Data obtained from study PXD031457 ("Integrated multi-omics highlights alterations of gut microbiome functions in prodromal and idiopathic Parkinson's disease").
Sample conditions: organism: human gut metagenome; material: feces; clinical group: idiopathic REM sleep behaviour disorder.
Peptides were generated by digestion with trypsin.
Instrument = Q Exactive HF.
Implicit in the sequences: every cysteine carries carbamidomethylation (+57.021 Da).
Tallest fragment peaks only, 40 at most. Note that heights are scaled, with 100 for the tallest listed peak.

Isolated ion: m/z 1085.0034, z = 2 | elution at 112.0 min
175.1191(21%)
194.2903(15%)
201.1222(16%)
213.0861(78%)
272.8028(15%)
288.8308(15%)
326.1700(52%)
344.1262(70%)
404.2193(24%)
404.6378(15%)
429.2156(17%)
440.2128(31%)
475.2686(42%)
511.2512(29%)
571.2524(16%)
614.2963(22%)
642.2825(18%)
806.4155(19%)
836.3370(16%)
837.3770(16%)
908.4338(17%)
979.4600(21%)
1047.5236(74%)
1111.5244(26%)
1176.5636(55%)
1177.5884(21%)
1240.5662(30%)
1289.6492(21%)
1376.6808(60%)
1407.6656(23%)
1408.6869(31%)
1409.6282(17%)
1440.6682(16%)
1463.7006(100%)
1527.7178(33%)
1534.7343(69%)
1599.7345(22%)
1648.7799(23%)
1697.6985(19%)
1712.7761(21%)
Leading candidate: MPDLNAASLESAM(ox)SM(ox)IAGTAR, 0.65; alternatively M(ox)PDLNAASLESAM(ox)SMIAGTAR, 0.20
Same sequence; the site is what is uncertain.
Ion assignments (first sequence):
175.1191(21%) "y1"
194.2903(15%) "unknown"
201.1222(16%) "unknown"
213.0861(78%) "unknown"
272.8028(15%) "unknown"
288.8308(15%) "unknown"
326.1700(52%) "int(PDL)"
344.1262(70%) "b3"
404.2193(24%) "y4"
404.6378(15%) "unknown"
429.2156(17%) "unknown"
440.2128(31%) "int(PDLN)"
475.2686(42%) "y5"
511.2512(29%) "int(PDLNA)"
571.2524(16%) "b5"
614.2963(22%) "a6"
642.2825(18%) "b6"
806.4155(19%) "unknown"
836.3370(16%) "unknown"
837.3770(16%) "unknown"
908.4338(17%) "unknown"
979.4600(21%) "unknown"
1047.5236(74%) "unknown"
1111.5244(26%) "b11-H2O"
1176.5636(55%) "unknown"
1177.5884(21%) "unknown"
1240.5662(30%) "unknown"
1289.6492(21%) "unknown"
1376.6808(60%) "unknown"
1407.6656(23%) "unknown"
1408.6869(31%) "unknown"
1409.6282(17%) "unknown"
1440.6682(16%) "unknown"
1463.7006(100%) "unknown"
1527.7178(33%) "y15"
1534.7343(69%) "unknown"
1599.7345(22%) "unknown"
1648.7799(23%) "y17-CH4SO"
1697.6985(19%) "unknown"
1712.7761(21%) "y17"